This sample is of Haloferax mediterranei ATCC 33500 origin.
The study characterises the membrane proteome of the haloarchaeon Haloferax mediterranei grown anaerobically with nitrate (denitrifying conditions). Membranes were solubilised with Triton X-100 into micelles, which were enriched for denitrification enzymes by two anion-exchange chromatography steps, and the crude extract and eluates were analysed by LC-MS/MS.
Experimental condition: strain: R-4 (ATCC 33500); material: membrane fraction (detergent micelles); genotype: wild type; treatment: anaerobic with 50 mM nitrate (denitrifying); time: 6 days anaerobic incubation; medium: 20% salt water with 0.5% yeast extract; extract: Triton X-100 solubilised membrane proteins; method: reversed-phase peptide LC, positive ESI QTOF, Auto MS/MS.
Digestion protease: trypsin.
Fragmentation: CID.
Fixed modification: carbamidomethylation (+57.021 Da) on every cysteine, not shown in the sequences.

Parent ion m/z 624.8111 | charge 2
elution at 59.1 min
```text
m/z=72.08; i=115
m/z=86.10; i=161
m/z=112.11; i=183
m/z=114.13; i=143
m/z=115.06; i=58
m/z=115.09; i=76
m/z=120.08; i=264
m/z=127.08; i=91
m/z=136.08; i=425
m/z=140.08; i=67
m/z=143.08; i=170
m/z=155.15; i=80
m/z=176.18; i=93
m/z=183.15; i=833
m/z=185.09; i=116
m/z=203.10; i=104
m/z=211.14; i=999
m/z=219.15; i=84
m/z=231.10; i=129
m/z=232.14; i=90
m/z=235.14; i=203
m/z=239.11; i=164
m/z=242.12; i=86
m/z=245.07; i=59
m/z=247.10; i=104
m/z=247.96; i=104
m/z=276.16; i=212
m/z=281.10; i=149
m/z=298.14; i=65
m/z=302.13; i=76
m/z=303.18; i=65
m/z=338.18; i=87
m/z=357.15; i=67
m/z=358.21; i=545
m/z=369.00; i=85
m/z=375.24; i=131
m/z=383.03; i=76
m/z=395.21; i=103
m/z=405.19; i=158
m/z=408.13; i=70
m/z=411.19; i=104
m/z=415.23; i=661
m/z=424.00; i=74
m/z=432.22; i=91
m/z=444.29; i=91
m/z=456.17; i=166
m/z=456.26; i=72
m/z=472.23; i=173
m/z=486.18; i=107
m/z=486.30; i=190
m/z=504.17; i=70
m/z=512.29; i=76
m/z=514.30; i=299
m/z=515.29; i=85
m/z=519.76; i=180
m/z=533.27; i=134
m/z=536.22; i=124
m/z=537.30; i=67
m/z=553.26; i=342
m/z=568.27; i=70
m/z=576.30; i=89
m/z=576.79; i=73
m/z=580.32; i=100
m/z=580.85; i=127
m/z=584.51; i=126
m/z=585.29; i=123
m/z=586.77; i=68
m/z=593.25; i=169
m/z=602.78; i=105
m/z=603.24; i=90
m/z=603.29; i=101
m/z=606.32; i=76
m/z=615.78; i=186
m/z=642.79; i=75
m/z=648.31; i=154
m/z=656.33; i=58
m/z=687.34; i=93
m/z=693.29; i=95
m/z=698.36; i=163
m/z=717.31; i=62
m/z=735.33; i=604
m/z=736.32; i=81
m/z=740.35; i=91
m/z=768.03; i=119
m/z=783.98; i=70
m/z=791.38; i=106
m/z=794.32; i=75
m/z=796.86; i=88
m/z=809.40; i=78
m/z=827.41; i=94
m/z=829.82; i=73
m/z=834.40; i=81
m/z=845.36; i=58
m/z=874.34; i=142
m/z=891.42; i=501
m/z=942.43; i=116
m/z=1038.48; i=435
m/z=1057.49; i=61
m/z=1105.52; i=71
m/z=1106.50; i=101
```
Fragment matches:
| m/z | ion |
|---|---|
| 72.08 | imm V |
| 86.10 | imm L/I |
| 112.11 | a1 |
| 120.08 | imm F |
| 183.15 | a2 |
| 211.14 | b2 |
| 232.14 | y2 |
| 302.13 | internal VSD |
| 303.18 | y3 |
| 358.21 | b3 |
| 415.23 | b4 |
| 432.22 | y4 |
| 486.30 | a5 |
| 514.30 | b5 |
| 533.27 | y5 |
| 717.31 | y7-H2O |
| 735.33 | y7 |
| 834.40 | y8 |
| 891.42 | y9 |
| 1038.48 | y10 |
Sequence: (+26)-LAFGVSDTEAGR
Confidence: strong, 90%
Close rivals: nothing close
PTMs: an acetaldehyde adduct on the N-terminus
Theoretical neutral mass: 1247.6146 Da
Error: -5.6 ppm
Bond coverage: 8 of 11
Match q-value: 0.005
Protein match: Molybdopterin oxidoreductase (moz, I3R6P0)
Protein positions: 166-177
Species: Haloferax mediterranei
Order taken from the database: L1-A2, S6-D7, G11-R12